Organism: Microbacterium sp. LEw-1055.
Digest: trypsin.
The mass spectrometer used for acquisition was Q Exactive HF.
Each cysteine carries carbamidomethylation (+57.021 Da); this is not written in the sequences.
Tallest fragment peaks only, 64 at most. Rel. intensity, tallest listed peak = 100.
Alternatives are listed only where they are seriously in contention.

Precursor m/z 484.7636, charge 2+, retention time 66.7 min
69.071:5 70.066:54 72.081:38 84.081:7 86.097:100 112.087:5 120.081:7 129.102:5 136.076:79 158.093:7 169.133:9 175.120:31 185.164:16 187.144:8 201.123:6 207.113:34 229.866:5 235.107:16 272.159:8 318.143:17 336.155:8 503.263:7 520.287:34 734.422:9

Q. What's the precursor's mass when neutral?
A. It comes to 967.513 Da, via (m/z − 1.00728) × 2.

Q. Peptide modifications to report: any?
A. No.

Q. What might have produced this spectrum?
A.
1) AYTIPTFR | firm

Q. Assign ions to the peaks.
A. 175.120 = y1, 520.287 = y4, 734.422 = y6, 235.107 = b2, 336.155 = b3, 158.093 = y1-NH3, 503.263 = y4-NH3, 318.143 = b3-H2O, 207.113 = a2, 70.066 = P immonium, 86.097 = L/I immonium, 112.087 = R-NH3 immonium, 120.081 = F immonium, 136.076 = Y immonium